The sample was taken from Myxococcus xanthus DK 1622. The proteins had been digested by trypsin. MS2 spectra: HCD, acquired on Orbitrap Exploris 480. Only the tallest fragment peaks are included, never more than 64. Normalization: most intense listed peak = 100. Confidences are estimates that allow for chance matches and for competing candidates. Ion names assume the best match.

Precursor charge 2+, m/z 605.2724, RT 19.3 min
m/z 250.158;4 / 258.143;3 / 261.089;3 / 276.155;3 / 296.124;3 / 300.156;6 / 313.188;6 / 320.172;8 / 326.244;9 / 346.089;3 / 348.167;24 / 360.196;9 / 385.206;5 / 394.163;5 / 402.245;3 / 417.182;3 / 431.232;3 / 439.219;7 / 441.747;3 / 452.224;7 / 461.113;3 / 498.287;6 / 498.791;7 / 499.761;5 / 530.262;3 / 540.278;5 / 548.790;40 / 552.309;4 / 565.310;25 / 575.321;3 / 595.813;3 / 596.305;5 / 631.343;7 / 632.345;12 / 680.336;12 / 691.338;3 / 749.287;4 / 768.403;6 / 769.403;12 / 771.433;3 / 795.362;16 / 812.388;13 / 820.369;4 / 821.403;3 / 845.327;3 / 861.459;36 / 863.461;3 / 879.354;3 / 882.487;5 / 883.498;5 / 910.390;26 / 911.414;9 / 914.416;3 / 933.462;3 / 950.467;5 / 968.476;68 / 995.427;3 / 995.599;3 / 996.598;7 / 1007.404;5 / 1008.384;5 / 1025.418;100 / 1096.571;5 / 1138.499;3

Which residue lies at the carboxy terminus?
Tyrosine (Y).

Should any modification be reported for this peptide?
None.

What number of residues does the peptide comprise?
Length: 10 residues.

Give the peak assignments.
296.124 y_2; 300.156 b_3; 346.089 int(DDD); 452.224 y_3; 461.113 int(DDDD); 565.310 y_4; 680.336 y_5; 795.362 y_6; 910.390 y_7; 914.416 b_8; 1007.404 y_8-H2O; 1008.384 y_8-NH3; 1025.418 y_8; 1138.499 y_9

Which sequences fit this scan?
{"ALDDDDLRNY": "high"}

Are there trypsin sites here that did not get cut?
Count: 1. Location: after R8.

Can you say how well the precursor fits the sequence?
Taking 605.2727 as the calculated m/z, the error equals -0.6 ppm.

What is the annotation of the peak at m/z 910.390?
m/z 910.390 corresponds to y_7, i.e. the last 7 residues (DDDLRNY), charge 1+.